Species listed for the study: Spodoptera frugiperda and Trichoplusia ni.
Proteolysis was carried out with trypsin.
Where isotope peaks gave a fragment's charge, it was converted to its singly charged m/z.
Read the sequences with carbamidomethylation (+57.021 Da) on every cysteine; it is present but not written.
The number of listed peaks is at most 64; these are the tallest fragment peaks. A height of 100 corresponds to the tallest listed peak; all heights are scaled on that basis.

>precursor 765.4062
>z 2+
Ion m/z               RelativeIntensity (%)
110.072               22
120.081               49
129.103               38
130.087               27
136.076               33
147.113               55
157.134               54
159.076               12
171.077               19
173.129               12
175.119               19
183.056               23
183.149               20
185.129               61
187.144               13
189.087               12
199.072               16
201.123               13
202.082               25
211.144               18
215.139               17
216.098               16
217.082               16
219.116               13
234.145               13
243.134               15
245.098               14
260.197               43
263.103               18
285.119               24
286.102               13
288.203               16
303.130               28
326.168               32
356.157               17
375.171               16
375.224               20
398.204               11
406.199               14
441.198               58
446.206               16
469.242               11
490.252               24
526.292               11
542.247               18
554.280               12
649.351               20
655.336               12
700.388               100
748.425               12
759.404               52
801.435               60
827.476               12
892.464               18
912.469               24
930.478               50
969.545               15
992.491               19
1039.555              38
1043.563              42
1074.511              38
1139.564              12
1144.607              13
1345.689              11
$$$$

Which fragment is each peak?
147.113 [y1 +K], 260.197 [y2 +I], 375.224 [y3 +D], 490.252 [y4 +D], 700.388 [y6 +PI], 801.435 [y7 +T], 930.478 [y8 +E], 1043.563 [y9 +L], 1144.607 [y10 +T], 1345.689 [y12 +SN], 185.129 [b2 +IA], 129.103 [y1-H2O], 130.087 [y1-NH3], 912.469 [y8-H2O], 469.242 [b5-H2O], 157.134 [a2], 285.119 [int SNT-H2O], 303.130 [int SNT], 441.198 [int PIDD], 554.280 [int PIDDI]

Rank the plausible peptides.
- IASNTLETPIDDIK - firm, 99%

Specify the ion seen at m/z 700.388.
The ion y6 gives the peak at m/z 700.388; it corresponds to the last 6 residues (PIDDIK), charge 1+.

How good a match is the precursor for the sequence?
The m/z calculates to 765.4065, so the error is -0.4 ppm.

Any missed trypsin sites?
None.